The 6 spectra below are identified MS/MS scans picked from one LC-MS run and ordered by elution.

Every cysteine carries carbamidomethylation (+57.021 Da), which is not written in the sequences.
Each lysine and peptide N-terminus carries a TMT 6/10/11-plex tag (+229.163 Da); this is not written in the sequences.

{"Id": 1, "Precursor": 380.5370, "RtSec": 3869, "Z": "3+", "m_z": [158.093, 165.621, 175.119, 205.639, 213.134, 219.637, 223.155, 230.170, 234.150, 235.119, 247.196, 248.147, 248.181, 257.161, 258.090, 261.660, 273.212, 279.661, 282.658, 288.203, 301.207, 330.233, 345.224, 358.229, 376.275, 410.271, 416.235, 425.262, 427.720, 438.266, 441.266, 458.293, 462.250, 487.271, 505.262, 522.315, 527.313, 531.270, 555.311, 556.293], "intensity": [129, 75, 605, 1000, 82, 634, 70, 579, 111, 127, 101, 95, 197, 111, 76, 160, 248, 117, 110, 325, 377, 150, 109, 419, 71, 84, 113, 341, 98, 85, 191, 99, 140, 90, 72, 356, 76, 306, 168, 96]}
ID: AHGNS[Dehydrated]GMVR (confidence 0.90)
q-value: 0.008; Source protein: Large ribosomal subunit protein eL33 (RPL35A, P18077)
What each peak is: {"175.119": "y1", "462.250": "y4", "531.270": "y5", "301.207": "b1", "438.266": "b2", "219.637": "b2(2+)", "248.147": "b3(2+)", "158.093": "y1-NH3", "257.161": "y2-NH3", "273.212": "a1", "410.271": "a2", "258.090": "internal S[Dehydrated]GM", "230.170": "tag ion"}

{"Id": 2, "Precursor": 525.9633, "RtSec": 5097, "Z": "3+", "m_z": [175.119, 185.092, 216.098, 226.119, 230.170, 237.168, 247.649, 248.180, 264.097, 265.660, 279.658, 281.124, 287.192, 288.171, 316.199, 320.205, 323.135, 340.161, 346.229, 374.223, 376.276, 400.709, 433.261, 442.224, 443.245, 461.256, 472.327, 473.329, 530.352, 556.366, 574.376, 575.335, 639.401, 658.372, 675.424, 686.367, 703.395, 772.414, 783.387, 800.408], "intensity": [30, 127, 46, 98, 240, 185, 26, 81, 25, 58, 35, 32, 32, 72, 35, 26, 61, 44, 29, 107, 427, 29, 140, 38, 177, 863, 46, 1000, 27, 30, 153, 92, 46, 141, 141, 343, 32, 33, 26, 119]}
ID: GSSPQNTTTPK (confidence 0.99)
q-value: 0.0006; Source protein: Inverted formin-2 (INF2, Q27J81)
What each peak is: {"376.276": "y1", "473.329": "y2", "237.168": "y2(2+)", "574.376": "y3", "675.424": "y4", "287.192": "b1", "374.223": "b2", "461.256": "b3", "686.367": "b5", "800.408": "b6", "556.366": "y3-H2O", "443.245": "b3-H2O", "783.387": "b6-NH3", "346.229": "a2", "433.261": "a3", "658.372": "a5", "772.414": "a6", "185.092": "internal SP", "216.098": "internal NT", "226.119": "internal PQ", "340.161": "internal PQN", "230.170": "tag ion"}

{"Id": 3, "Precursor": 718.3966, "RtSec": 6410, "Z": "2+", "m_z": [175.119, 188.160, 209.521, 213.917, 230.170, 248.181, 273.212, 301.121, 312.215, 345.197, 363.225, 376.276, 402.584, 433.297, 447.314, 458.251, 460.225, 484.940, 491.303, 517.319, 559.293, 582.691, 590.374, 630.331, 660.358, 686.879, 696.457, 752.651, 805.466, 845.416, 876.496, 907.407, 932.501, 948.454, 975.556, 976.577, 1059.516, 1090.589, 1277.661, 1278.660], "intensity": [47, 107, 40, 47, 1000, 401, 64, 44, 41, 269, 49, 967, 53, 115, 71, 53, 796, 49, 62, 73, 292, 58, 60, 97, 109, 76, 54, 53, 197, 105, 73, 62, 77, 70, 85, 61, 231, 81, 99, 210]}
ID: DDVATNVDK at M+1 (confidence 0.99)
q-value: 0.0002; Source protein: Matrix-remodeling-associated protein 5 (MXRA5, Q9NR99)
What each peak is: {"376.276": "y1", "491.303": "y2", "590.374": "y3", "805.466": "y5", "876.496": "y6", "1090.589": "y8", "345.197": "b1", "460.225": "b2", "559.293": "b3", "630.331": "b4", "845.416": "b6", "1059.516": "b8", "230.170": "tag ion"}

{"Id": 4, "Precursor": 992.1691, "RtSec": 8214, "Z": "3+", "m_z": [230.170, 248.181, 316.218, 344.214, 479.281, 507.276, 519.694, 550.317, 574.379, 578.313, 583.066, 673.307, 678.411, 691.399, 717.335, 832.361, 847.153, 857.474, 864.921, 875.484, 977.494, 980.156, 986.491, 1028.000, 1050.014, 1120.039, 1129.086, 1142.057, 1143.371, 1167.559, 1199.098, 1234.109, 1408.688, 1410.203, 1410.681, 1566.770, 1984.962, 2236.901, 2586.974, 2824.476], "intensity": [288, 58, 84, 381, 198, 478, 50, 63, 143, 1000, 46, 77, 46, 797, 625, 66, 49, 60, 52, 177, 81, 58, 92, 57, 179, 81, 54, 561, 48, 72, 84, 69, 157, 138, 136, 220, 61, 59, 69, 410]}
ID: NYALPSPATTEGGSLTPVRDSPCTPR at M+1 (confidence 0.90)
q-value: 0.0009; Source protein: Regulatory-associated protein of mTOR (RPTOR, Q8N122)
What each peak is: {"717.335": "y6", "832.361": "y7", "864.921": "y16(2+)", "1050.014": "y20(2+)", "1142.057": "y22(2+)", "1234.109": "y24(2+)", "344.214": "b1", "507.276": "b2", "578.313": "b3", "691.399": "b4", "875.484": "b6", "1129.086": "b20(2+)", "1167.559": "y10-NH3", "857.474": "b6-H2O", "316.218": "a1", "479.281": "a2", "550.317": "a3", "230.170": "tag ion"}

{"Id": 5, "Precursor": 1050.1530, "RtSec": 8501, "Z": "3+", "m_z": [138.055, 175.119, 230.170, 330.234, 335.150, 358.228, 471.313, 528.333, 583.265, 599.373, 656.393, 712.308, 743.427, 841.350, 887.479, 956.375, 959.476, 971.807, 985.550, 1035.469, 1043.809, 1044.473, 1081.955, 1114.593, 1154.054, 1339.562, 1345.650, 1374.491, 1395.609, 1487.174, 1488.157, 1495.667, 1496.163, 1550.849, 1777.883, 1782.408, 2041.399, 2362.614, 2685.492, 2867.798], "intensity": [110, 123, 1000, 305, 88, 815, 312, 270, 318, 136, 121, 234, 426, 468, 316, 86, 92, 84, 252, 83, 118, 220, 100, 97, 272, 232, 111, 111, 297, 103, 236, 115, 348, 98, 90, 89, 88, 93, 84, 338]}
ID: QLGAGSIEECAAKCEEDEEFTCR at M+1 (confidence 0.99)
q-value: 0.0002; Source protein: Plasminogen (PLG, P00747)
What each peak is: {"175.119": "y1", "335.150": "y2", "583.265": "y4", "712.308": "y5", "841.350": "y6", "956.375": "y7", "1374.491": "y10", "1081.955": "y15(2+)", "1395.609": "y22(2+)", "358.228": "b1", "471.313": "b2", "528.333": "b3", "599.373": "b4", "656.393": "b5", "743.427": "b6", "985.550": "b8", "1114.593": "b9", "1345.650": "b11", "887.479": "b13(2+)", "1154.054": "b17(2+)", "1487.174": "b22(2+)", "330.234": "a1", "1043.809": "precursor-H2O(3+)", "230.170": "tag ion"}

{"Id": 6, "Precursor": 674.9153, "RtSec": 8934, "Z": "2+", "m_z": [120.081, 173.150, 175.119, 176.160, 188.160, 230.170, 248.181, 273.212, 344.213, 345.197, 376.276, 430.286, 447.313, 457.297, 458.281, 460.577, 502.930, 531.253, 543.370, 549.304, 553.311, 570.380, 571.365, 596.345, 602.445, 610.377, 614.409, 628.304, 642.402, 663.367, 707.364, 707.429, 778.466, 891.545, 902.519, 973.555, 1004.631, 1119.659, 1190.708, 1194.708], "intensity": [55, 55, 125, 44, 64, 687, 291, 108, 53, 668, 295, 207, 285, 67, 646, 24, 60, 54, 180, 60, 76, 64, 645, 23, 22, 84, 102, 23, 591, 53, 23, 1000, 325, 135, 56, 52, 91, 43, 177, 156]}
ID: DLLAPYAK (confidence 0.99)
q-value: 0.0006; Source protein: ATP synthase F(1) complex subunit beta, mitochondrial (ATP5F1B, P06576)
What each peak is: {"376.276": "y1", "447.313": "y2", "610.377": "y3", "707.429": "y4", "778.466": "y5", "891.545": "y6", "1004.631": "y7", "345.197": "b1", "458.281": "b2", "571.365": "b3", "642.402": "b4", "902.519": "b6", "973.555": "b7", "430.286": "a2", "543.370": "a3", "614.409": "a4", "230.170": "tag ion"}

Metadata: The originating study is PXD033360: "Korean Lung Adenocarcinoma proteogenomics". Species sampled: Homo sapiens. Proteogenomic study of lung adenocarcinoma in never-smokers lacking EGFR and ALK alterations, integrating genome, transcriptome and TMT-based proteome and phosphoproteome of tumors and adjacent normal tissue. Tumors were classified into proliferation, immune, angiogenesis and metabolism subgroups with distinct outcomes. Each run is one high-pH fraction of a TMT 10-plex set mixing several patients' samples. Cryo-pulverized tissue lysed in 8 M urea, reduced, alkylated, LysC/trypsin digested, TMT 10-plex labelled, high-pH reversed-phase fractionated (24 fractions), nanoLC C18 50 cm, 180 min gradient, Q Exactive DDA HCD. Sample conditions: material: lung tissue; clinical group: never-smoker lung adenocarcinoma without EGFR or ALK alteration; extract: tryptic peptides, high-pH reversed-phase fraction, global proteome; fraction: 14. The peptides result from digestion with trypsin. Instrument: Q Exactive, HCD.